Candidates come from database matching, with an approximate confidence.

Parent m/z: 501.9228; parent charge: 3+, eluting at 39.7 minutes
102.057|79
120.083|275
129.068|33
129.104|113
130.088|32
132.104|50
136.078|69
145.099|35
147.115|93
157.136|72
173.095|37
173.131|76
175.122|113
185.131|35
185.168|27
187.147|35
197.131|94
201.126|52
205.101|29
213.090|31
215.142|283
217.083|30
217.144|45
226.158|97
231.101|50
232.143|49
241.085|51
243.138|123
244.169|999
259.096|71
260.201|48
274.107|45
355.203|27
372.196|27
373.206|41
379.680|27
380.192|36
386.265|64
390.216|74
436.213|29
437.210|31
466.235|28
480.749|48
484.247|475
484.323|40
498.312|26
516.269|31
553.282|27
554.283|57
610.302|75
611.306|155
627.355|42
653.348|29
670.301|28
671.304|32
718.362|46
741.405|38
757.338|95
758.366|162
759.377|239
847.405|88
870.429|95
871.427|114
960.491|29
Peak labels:
147.12 → y1 +K
718.36 → y6
847.41 → y7 +E
960.49 → y8 +I
480.75 → y8 2+
516.27 → y9 2+ +A
259.10 → b2 +EE
129.10 → y1-H2O
130.09 → y1-NH3
241.09 → b2-H2O
102.06 → a1
231.10 → a2
136.08 → Y immonium
Match: EELTAIEEAHAYK (strong)
Elemental formula: C66H102N16O24
Monoisotopic mass: 1502.7253 Da
Backbone bonds with an ion: 6 of 12
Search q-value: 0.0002
Precursor neutral mass: 1502.747 Da
Order not fixed by the main ion series: L3-T4, E8-Y12

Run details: Proteolysis: trypsin. The peptide ions were fragmented by HCD; the mass spectrometer was Q Exactive HF-X.